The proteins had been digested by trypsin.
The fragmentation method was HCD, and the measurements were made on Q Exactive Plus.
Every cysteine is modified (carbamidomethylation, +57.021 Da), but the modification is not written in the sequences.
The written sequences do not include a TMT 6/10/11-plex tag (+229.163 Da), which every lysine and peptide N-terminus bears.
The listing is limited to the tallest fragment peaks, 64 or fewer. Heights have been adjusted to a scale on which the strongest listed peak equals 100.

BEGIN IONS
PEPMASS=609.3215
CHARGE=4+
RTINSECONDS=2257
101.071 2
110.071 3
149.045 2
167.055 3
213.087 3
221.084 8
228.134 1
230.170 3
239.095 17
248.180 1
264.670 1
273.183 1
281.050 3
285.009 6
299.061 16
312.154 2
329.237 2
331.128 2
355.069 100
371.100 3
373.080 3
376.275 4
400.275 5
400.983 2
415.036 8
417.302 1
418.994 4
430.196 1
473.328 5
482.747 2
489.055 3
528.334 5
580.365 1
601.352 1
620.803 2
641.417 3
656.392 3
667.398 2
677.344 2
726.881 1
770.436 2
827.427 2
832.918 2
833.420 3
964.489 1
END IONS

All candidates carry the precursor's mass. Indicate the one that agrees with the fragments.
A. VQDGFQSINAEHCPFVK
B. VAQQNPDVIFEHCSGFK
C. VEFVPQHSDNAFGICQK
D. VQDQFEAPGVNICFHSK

Option B, VAQQNPDVIFEHCSGFK.

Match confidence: 99%
Annotation: 101.071 Q immonium | 110.071 H immonium | 230.170 intact tag | 329.237 b1 | 376.275 y1 | 400.275 b2 | 482.747 y6 2+ | 528.334 b3 | 580.365 y3 | 620.803 y8 2+ | 656.392 b4 | 667.398 y4 | 677.344 y9 2+ | 726.881 y10 2+ | 770.436 b5 | 827.427 y5 | 832.918 y12 2+ | 833.420 y12 2+ iso1 | 964.489 y6